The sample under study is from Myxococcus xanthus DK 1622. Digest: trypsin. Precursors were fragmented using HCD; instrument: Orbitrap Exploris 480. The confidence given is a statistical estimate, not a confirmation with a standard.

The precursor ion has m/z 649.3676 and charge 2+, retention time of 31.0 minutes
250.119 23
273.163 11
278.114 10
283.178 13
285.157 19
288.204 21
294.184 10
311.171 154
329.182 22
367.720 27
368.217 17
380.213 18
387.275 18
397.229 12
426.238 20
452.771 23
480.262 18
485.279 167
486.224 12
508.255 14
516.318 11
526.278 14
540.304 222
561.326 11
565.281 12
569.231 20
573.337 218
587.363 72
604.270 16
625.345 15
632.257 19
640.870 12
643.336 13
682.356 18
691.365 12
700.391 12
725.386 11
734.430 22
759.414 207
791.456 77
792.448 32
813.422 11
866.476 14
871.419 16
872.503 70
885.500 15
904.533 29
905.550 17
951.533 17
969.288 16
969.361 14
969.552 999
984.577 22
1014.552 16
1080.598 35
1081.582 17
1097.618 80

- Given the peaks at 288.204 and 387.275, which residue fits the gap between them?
  Gap of 99.071 observed, consistent with residue mass 99.068 for valine (V).

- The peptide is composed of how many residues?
  The peptide has 11 residues.

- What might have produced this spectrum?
  VTQPLWGEVLR (confident)

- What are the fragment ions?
  y2+ = 288.204, y3+ = 387.275, y4+ = 516.318, y5+ = 573.337, y6+ = 759.414, y6++ = 380.213, y7+ = 872.503, y8+ = 969.552, y8++ = 485.279, y9+ = 1097.618, b3+ = 329.182, b4+ = 426.238, b6+ = 725.386, y8-H2O+ = 951.533, y9-NH3+ = 1080.598, y9-H2O++ = 540.304, b3-H2O+ = 311.171, PLWGEV internal = 682.356